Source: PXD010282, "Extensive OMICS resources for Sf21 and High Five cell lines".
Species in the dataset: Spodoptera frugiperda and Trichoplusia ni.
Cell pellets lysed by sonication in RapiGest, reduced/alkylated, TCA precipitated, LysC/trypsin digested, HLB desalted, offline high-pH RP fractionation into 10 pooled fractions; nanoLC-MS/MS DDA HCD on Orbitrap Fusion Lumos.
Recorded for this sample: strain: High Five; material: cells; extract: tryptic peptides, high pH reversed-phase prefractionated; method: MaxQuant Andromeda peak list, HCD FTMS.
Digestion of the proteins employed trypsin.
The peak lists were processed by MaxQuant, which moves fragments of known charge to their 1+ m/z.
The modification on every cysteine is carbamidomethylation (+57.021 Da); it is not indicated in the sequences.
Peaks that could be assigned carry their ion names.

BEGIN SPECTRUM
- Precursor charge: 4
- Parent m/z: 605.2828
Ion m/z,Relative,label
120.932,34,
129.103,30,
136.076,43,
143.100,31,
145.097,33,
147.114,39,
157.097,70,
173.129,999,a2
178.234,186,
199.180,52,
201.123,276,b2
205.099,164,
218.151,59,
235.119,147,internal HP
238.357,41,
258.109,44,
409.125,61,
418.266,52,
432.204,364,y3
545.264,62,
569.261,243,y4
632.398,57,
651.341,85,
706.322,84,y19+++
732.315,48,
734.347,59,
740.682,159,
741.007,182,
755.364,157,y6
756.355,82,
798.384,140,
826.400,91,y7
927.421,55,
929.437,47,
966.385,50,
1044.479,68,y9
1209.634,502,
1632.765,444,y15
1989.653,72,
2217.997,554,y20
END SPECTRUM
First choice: TVTMESHPHLSGPSMASVHPCR - fairly high
Mods: only the fixed ones
Precursor error: -0.7 ppm
Matched intensity: 57%
Cleavages seen: 8 of 21
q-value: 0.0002
Observed mass: 2417.102 Da
Residues the ladder does not order: T1-V2, M4-H7, P8-P13, S14-M15, S17-V18, P20-R22